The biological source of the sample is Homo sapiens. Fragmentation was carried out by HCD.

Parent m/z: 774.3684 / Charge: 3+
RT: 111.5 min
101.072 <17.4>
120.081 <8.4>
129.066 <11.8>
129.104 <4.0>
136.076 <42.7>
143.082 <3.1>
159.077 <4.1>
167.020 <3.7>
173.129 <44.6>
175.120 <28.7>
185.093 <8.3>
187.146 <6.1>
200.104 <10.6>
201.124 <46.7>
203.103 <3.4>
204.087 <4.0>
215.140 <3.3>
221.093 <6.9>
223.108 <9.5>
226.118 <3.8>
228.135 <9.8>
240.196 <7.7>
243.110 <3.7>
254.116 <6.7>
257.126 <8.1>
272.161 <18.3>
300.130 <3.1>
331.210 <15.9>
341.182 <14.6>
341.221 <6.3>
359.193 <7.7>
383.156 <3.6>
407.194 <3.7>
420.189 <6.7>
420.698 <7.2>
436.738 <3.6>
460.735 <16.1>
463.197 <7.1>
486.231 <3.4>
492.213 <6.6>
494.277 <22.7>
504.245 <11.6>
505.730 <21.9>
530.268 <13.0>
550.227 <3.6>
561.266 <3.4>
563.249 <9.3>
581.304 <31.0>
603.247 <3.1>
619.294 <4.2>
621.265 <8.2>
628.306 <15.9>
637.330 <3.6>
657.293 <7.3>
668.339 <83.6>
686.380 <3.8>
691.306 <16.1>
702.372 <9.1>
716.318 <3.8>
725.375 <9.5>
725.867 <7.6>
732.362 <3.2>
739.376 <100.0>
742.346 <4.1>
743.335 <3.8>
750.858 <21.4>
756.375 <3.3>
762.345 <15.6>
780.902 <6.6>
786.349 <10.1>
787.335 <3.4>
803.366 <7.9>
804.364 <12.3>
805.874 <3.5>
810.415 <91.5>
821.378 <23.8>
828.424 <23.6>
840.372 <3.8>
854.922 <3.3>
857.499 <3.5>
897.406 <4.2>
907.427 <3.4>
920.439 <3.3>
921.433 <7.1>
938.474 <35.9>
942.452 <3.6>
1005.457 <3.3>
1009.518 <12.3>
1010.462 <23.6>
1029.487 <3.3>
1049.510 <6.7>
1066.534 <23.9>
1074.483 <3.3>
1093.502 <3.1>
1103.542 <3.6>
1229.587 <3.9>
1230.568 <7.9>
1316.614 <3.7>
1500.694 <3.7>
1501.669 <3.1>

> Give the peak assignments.
- 101.072: imm. Q
- 129.066: internal GA
- 136.076: imm. Y
- 143.082: internal AA
- 159.077: internal AS
- 173.129: a2
- 175.120: y1
- 185.093: internal PS
- 200.104: internal AQ
- 201.124: b2
- 221.093: internal YG
- 226.118: internal QP
- 243.110: internal NQ
- 257.126: internal GAQ
- 272.161: b3
- 300.130: internal GNQ
- 331.210: y3
- 341.182: b4-H2O
- 359.193: b4
- 407.194: internal SYGV
- 420.189: internal YGAQ
- 460.735: y9-H2O²⁺
- 463.197: internal YGNQ
- 492.213: internal PSSYG
- 494.277: y4
- 504.245: b5-H2O
- 561.266: b6-H2O
- 563.249: internal PSSYGA
- 581.304: y5
- 668.339: y6
- 739.376: y7
- 742.346: y15-NH3²⁺
- 750.858: y15²⁺
- 803.366: b8-H2O
- 804.364: b8-NH3
- 805.874: y16-H2O²⁺
- 810.415: y8
- 821.378: b8
- 921.433: y9-NH3
- 938.474: y9
- 1005.457: b10
- 1009.518: y10
- 1049.510: y11-NH3
- 1066.534: y11
- 1074.483: b11-H2O
- 1229.587: y12
- 1316.614: y13
- 1500.694: y15

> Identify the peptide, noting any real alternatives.
SLASYGNQPSSYGAQAASSYGVR
Confidence in the match: firm, 99%

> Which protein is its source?
RNA-binding protein 14 (RBM14, Q96PK6), residues 337 to 359.

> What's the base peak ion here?
That's y7 at m/z 739.376, in other words the last 7 residues (ASSYGVR), charge 1+.